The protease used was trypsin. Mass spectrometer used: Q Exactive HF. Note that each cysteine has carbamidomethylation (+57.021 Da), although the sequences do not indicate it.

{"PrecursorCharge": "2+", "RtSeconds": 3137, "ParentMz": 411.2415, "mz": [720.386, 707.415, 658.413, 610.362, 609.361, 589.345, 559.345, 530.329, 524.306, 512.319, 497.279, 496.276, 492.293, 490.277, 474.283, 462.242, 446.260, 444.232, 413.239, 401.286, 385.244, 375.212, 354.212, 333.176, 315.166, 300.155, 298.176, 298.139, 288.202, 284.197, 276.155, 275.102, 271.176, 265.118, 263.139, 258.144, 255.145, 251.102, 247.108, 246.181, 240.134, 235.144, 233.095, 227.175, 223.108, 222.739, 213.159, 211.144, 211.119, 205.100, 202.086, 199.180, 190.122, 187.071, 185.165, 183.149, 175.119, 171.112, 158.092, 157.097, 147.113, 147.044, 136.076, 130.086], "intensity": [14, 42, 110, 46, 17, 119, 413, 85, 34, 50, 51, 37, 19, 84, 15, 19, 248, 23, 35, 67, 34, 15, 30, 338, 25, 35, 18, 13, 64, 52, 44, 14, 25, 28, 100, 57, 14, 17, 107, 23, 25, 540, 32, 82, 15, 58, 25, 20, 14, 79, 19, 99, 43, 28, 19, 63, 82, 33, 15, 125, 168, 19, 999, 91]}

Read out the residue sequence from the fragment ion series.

With a charge of 2+, the precursor at m/z 411.2415 amounts to 820.468 Da as a neutral molecule.

y ladder, starting at 19.018 for water plus a proton, read from the C-terminus:
y1 147.113: +128.095 = K
y2 276.155: +129.042 = E
y3 333.176: +57.021 = G
y4 446.260: +113.084 = L/I
y5 559.345: +113.085 = L/I
y6 658.413: +99.068 = V
From the final y ion to the full peptide (MH+): 163.06 = Y

Matched peptide: YVLLGEK. Calculated mass: 820.469 Da. The steps do not tell L from I, so the letters chosen there are not shown by the ladders.

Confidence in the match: 0.99
Interpreted peaks: 130.086 = y1-NH3, 136.076 = imm. Y, 147.113 = y1, 171.112 = internal-LG, 185.165 = internal-VL-CO, 187.071 = internal-GE, 199.180 = internal-LL-CO, 213.159 = internal-VL, 227.175 = internal-LL, 235.144 = a2, 258.144 = y2-H2O, 263.139 = b2, 276.155 = y2, 284.197 = internal-LLG, 300.155 = internal-LGE, 315.166 = y3-H2O, 333.176 = y3, 413.239 = internal-LLGE, 446.260 = y4, 559.345 = y5, 658.413 = y6